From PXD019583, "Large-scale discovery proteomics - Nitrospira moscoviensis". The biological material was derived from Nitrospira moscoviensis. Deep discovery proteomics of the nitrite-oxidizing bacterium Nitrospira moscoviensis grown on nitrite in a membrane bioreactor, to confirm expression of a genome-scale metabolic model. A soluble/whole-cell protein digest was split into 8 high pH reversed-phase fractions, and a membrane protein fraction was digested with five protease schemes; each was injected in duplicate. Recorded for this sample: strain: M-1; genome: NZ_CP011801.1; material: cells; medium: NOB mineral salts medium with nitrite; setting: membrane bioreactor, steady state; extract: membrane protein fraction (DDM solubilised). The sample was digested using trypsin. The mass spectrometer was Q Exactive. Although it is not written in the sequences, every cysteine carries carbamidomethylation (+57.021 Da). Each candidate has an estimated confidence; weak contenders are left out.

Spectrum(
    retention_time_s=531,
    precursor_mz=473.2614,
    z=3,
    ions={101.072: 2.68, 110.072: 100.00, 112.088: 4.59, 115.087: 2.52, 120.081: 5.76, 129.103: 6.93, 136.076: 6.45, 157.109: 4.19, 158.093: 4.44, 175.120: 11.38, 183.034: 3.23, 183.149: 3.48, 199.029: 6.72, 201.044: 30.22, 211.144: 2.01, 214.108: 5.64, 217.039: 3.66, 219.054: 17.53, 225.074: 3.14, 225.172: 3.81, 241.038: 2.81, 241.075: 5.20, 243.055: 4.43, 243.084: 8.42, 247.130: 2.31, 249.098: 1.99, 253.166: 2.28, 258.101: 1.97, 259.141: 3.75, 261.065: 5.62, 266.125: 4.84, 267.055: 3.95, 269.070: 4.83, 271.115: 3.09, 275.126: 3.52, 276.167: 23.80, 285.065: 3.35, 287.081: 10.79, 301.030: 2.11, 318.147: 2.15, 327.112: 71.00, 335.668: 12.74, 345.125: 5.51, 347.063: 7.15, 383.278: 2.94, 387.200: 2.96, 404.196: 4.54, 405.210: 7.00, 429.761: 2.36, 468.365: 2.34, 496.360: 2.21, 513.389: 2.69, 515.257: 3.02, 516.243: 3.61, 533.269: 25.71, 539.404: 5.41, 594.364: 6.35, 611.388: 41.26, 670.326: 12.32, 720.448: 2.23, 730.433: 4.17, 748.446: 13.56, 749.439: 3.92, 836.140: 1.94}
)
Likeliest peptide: RLILDHHQETR
Confidence: secure
Share of listed intensity explained: 55% | Protein: Transporter (NITMOv2_1616, A0A0K2GAS0) | Position in protein: 80-90 | Organism: Nitrospira moscoviensis | Observed mass: 1416.762 Da | Order not shown by the fragments: R1-I3
Peaks accounted for:
imm(Q) 101.072
imm(H) 110.072
imm(R-17) 112.088
y_1-18 157.109
y_1-17 158.093
y_1 175.120
internal HH-28 247.130
b_2-17 253.166
y_2-17 259.141
internal HQ 266.125
internal HH 275.126
y_2 276.167
y_5^2 335.668
b_3 383.278
y_3-18 387.200
y_6^2 404.196
y_3 405.210
a_4 468.365
b_4 496.360
y_4-18 515.257
y_4-17 516.243
y_4 533.269
b_5-17 594.364
b_5 611.388
y_5 670.326
a_6 720.448
b_6-18 730.433
b_6 748.446